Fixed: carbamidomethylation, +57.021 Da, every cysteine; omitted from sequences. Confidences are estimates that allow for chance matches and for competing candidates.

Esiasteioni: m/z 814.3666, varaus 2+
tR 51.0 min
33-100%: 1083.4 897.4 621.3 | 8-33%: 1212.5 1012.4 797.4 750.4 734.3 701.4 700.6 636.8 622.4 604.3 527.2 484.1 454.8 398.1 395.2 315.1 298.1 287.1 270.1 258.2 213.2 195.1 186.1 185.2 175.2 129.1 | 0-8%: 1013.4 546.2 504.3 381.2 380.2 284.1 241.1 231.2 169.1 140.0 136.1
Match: ETGQEADYLPEGYR (prob. 0.99)
Formula: C70H102N18O27
Calculated monoisotopic mass: 1626.7162 Da
Error: +1.5 ppm
Backbone bonds with an ion: 9 of 13
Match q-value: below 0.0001
Measured neutral mass: 1626.719 Da
Residues whose order the peaks leave open: E1-T2, G3-Q4, P10-E11, G12-Y13
Ion assignments: 175.2 (y1), 395.2 (y3), 621.3 (y5), 734.3 (y6), 897.4 (y7), 1012.4 (y8), 1083.4 (y9), 1212.5 (y10), 231.2 (b2), 604.3 (y5-NH3), 213.2 (b2-H2O), 270.1 (b3-H2O), 398.1 (b4-H2O), 527.2 (b5-H2O), 136.1 (imm. Y), 622.4 (y5 isotope), 1013.4 (y8 isotope)

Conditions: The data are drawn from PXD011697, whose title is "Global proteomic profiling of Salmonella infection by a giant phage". Organism(s): Salmonella phage SPN3US. The sample: material: cells; medium: M9CA medium with glucose. The peptides come from proteins digested with trypsin. For these measurements the instrument was Orbitrap Fusion Lumos. The fragment scans are low resolution (about ±0.5 m/z).